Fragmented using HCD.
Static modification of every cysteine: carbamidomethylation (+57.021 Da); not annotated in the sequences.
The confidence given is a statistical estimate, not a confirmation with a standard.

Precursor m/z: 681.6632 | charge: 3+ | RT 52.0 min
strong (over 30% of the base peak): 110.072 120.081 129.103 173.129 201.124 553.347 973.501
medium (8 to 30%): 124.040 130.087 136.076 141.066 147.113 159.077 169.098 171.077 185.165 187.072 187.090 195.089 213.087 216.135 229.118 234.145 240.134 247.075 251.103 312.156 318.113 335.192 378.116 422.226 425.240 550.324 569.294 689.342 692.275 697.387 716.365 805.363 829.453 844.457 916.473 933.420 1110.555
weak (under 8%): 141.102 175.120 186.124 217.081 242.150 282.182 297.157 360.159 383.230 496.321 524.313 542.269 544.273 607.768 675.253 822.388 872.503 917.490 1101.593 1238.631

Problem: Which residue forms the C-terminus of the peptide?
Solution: Lysine (K).

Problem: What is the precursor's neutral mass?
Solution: 2041.968 Da. Working: subtract the proton mass 1.00728 from the m/z, then multiply by 3.

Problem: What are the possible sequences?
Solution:
#1 KGEMMDLQHGSLFFSTSK - 0.99

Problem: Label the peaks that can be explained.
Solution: H immonium = 110.072, F immonium = 120.081, y1-H2O = 129.103, y1-NH3 = 130.087, y1 = 147.113, int GE-CO = 159.077, b2-NH3 = 169.098, int SL-CO = 173.129, b2 = 186.124, int GE = 187.072, int HG = 195.089, int SL = 201.124, y2-H2O = 216.135, int DL = 229.118, y2 = 234.145, int LQ = 242.150, int MD = 247.075, b3-H2O = 297.157, int GEM = 318.113, y3 = 335.192, int MDL = 360.159, int MMD = 378.116, y4 = 422.226, y5 = 569.294, b11²⁺ = 607.768, b6-NH3 = 675.253, b6 = 692.275, y6 = 716.365, b7 = 805.363, y7 = 829.453, y8 = 916.473, b8 = 933.420, y9 = 973.501, y10 = 1110.555, y11 = 1238.631